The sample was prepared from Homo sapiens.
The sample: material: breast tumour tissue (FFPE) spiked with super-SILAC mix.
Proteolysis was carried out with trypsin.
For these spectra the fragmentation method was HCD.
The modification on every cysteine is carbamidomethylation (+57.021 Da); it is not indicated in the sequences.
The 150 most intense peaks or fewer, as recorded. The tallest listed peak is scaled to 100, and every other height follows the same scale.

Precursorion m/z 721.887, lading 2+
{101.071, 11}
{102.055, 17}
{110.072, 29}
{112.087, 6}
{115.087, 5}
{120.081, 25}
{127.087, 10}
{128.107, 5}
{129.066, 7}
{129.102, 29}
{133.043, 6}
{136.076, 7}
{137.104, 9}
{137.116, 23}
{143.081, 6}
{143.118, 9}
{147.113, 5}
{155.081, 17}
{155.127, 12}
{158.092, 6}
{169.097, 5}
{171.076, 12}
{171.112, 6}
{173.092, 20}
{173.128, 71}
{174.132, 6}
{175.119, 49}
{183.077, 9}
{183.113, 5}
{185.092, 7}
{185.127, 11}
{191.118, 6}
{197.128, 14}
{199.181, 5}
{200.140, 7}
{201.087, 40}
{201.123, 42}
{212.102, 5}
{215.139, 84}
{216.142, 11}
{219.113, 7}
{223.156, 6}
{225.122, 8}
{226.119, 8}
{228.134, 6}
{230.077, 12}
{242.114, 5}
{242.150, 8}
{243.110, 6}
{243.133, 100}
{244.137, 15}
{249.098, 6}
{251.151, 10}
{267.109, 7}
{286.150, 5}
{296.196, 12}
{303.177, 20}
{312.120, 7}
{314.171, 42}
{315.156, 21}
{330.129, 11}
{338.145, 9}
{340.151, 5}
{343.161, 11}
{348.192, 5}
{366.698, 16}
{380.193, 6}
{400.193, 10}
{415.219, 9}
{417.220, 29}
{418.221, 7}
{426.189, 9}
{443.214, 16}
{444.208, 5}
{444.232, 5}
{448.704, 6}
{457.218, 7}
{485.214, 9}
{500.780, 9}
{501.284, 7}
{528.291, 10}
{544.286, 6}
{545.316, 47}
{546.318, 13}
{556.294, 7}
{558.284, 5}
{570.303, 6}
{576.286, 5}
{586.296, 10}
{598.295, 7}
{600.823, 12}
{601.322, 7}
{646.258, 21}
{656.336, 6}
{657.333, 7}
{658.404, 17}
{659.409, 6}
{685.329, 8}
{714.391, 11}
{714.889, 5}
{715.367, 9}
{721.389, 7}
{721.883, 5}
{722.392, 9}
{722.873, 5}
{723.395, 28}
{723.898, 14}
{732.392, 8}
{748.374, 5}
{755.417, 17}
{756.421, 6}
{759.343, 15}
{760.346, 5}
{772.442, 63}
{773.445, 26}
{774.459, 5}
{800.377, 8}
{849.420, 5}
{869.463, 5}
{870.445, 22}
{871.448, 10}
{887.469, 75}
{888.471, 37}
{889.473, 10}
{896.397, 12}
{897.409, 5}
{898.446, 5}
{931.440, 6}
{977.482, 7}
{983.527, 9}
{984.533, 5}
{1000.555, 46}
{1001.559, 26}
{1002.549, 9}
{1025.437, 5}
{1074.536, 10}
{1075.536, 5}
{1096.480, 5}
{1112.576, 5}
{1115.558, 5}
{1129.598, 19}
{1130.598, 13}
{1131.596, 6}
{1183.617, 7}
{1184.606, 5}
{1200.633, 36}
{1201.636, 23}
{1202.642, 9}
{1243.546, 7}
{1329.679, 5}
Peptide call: LQ[Deamidated]AEIDNIKNQR
Assignment confidence: almost certain
Theoretical neutral mass: 1441.7525 Da
Matched intensity: 58%
Measured neutral mass: 1441.759 Da
Order taken from the database: none
What each peak is: 101.07 = immonium Q, 102.06 = immonium E, 112.09 = immonium R-NH3, 158.09 = y1-NH3, 173.09 = Q[Deamidated]A-CO internal, 175.12 = y1, 200.14 = NI-CO internal, 201.09 = Q[Deamidated]A internal, 215.14 = a2, 216.14 = a2 13C, 225.12 = b2-H2O, 228.13 = NI internal, 230.08 = DN internal, 243.11 = NQ internal, 243.13 = b2, 244.14 = b2 13C, 286.15 = y2-NH3, 303.18 = y2, 312.12 = Q[Deamidated]AE-H2O internal, 314.17 = b3, 330.13 = Q[Deamidated]AE internal, 343.16 = IDN internal, 400.19 = y3-NH3, 415.22 = a4, 417.22 = y3, 418.22 = y3 13C, 426.19 = b4-NH3, 443.21 = b4, 500.78 = y8^2+, 501.28 = y8^2+ 13C, 528.29 = y4-NH3, 545.32 = y4, 546.32 = y4 13C, 556.29 = b5, 600.82 = y10^2+, 601.32 = y10^2+ 13C, 656.34 = y11-H2O^2+, 658.40 = y5, 659.41 = y5 13C, 721.88 = prec^2+, 755.42 = y6-NH3, 756.42 = y6-NH3 13C, 772.44 = y6, 773.45 = y6 13C, 869.46 = y7-H2O, 870.45 = y7-NH3, 871.45 = y7-NH3 13C, 887.47 = y7, 888.47 = y7 13C, 889.47 = y7 13C2, 898.45 = b8, 983.53 = y8-NH3, 984.53 = y8-NH3 13C, 1000.56 = y8, 1001.56 = y8 13C, 1112.58 = y9-NH3, 1129.60 = y9, 1130.60 = y9 13C, 1131.60 = y9 13C2, 1183.62 = y10-NH3, 1200.63 = y10, 1201.64 = y10 13C, 1202.64 = y10 13C2, 1329.68 = y11